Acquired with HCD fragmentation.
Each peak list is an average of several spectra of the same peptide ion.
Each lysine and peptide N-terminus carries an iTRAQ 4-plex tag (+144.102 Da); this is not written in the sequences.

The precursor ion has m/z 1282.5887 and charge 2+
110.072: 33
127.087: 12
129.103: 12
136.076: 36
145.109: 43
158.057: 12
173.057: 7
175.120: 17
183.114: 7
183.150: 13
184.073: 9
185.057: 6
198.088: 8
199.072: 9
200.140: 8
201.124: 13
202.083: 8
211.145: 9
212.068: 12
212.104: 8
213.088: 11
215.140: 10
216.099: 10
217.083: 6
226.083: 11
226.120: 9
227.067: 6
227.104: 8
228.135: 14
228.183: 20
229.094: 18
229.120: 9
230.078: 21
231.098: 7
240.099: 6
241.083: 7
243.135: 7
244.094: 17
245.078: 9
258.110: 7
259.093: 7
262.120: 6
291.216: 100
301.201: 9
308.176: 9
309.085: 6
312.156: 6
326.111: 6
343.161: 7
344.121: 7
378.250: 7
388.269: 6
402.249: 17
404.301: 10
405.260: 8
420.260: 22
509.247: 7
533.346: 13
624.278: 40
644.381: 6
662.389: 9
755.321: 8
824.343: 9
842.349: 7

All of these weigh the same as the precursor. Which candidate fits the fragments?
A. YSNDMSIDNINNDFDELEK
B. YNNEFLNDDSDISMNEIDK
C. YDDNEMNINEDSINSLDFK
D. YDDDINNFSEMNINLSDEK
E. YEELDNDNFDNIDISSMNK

Candidate A: YSNDMSIDNINNDFDELEK. Matched ions (b and y): 9 for A, 2 for B, 2 for C, 3 for D and 3 for E.

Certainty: confident, 99%
Peaks accounted for:
mz,ion
136.08,imm(Y)
145.11,tag ion
291.22,y1
308.18,b1
343.16,internal-IDN
344.12,internal-NND
402.25,y2-H2O
420.26,y2
509.25,b3
533.35,y3
624.28,b4
644.38,y4-H2O
662.39,y4
755.32,b5
824.34,b6-H2O
842.35,b6